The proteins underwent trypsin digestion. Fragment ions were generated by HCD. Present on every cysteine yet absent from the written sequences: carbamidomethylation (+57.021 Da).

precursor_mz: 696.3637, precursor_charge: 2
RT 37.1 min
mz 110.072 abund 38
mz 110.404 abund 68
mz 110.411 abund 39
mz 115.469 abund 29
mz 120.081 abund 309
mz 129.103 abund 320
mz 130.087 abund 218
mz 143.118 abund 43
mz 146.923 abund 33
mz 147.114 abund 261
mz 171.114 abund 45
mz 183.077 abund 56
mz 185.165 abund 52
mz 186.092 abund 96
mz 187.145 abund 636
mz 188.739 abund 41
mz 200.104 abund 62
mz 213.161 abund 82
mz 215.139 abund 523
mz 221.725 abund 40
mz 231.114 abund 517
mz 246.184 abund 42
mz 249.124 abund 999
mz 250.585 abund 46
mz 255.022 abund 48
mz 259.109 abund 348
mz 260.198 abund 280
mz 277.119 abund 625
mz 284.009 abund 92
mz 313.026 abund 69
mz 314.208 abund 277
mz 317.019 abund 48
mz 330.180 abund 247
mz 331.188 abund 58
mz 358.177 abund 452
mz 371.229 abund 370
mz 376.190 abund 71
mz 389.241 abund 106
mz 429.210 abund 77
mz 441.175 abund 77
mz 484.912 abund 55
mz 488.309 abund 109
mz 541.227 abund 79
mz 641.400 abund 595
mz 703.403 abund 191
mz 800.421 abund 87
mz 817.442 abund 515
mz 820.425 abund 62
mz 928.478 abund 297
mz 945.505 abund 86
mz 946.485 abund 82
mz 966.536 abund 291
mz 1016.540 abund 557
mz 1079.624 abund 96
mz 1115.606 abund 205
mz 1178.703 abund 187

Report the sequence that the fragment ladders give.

Precursor m/z = 696.3637, charge = 2+, neutral mass = 1390.713 Da.

From a start of water plus a proton (19.018), the y ions read from the C-terminal end:
y1 147.114: +128.096 = K
y2 260.198: +113.084 = L/I
y3 389.241: +129.043 = maybe E
y4 488.309: +99.068 = V
y6 703.403: +215.094 = possibly N + T, or Q + S
y7 817.442: +114.039 = N
y8 945.505: +128.063 = Q
y9 1016.540: +71.035 = A
y10 1115.606: +99.066 = V
Remainder from the last y ion to MH+: 276.11 = possibly E + F

Reading the b ions from the N-terminus, with a proton (1.007) as the start:
b2 277.119: +276.112 = possibly E + F
b3 376.190: +99.071 = V

These steps get as far as <gap 276.112>VAQN<gap 215.094>V<gap 129.043>LK, leaving the gaps open. Mass does not tell L from I, so L stands for either.

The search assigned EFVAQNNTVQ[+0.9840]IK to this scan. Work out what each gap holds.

EF accounts for the 276.112 gap (calc. 276.111).
NT accounts for the 215.094 gap (calc. 215.091).
Q[+0.9840] accounts for the 129.043 gap (calc. 129.043).
Its calculated mass is 1390.709 Da, and the precursor gives 1390.713.

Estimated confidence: very strong, 98%
Annotated peaks:
* 249.124 = a2
* 277.119 = b2
* 1016.540 = y9
* 817.442 = y7
* 358.177 = b3-H2O
* 371.229 = y3-H2O
* 259.109 = b2-H2O
* 129.103 = y1-H2O
* 120.081 = immonium F
* 928.478 = y8-NH3
* 260.198 = y2
* 147.114 = y1
* 130.087 = y1-NH3
* 1115.606 = y10
* 703.403 = y6
* 488.309 = y4
* 389.241 = y3
* 800.421 = y7-NH3
* 945.505 = y8
* 429.210 = b4-H2O
* 376.190 = b3
* 200.104 = int. AQ
* 171.114 = int. VA
* 143.118 = int. VA-CO